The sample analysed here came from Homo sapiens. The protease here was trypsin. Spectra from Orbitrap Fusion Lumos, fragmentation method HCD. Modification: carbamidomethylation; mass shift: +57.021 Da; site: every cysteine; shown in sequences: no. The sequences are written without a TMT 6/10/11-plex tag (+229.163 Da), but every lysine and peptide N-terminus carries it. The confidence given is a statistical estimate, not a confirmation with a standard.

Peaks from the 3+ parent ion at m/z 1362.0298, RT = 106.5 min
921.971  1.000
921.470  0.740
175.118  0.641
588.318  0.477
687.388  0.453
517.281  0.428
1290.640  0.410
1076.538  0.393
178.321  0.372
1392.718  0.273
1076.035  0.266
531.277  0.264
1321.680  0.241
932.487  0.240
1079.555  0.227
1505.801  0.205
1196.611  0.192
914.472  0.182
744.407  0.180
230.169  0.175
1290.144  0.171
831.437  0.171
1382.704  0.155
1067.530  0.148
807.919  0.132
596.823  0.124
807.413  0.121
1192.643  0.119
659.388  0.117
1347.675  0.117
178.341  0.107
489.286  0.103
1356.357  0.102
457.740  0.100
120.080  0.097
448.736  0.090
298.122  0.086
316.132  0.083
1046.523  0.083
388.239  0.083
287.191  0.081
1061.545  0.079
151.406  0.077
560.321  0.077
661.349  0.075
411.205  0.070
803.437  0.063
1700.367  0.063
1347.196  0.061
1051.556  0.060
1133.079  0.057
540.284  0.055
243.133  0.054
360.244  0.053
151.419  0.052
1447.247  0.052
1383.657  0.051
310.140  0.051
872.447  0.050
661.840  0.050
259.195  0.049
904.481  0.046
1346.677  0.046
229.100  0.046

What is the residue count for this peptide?
The peptide is 34 residues long.

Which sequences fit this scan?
{"GTEAVGSTFLEAIPMSLPPDVEFNRPFLCILYDR": 0.99}

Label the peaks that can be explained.
120.080 imm(F), 175.118 y1, 229.100 internal PM, 230.169 cleaved tag, 243.133 internal LE, 259.195 a1, 287.191 b1, 298.122 internal PMS-H2O, 310.140 internal PPD, 316.132 internal PMS, 360.244 a2, 388.239 b2, 411.205 y6-H2O²⁺, 489.286 a3, 517.281 b3, 560.321 a4, 588.318 b4, 659.388 a5, 687.388 b5, 744.407 b6, 807.413 y12²⁺, 807.919 y12²⁺ 13C, 831.437 b7, 914.472 b8-H2O, 921.470 y14²⁺, 921.971 y14²⁺ 13C, 932.487 b8, 1051.556 a9, 1061.545 b9-H2O, 1067.530 y17-NH3²⁺, 1076.035 y17²⁺, 1076.538 y17²⁺ 13C, 1079.555 b9, 1192.643 b10, 1196.611 y9, 1290.144 y21²⁺, 1290.640 y21²⁺ 13C, 1321.680 b11, 1346.677 y22²⁺, 1356.357 parent-NH3³⁺, 1392.718 b12, 1505.801 b13

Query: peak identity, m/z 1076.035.
Peak at m/z 1076.035, assigned y17²⁺: the last 17 residues (PPDVEFNRPFLCILYDR), charge 2+.

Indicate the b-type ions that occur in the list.
b1, b2, b3, b4, b5, b6, b7, b8, b9, b10, b11, b12 and b13.

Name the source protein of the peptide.
Alpha-1-antiproteinase (SERPINA1, P34955, Bos taurus), residues 366 to 399.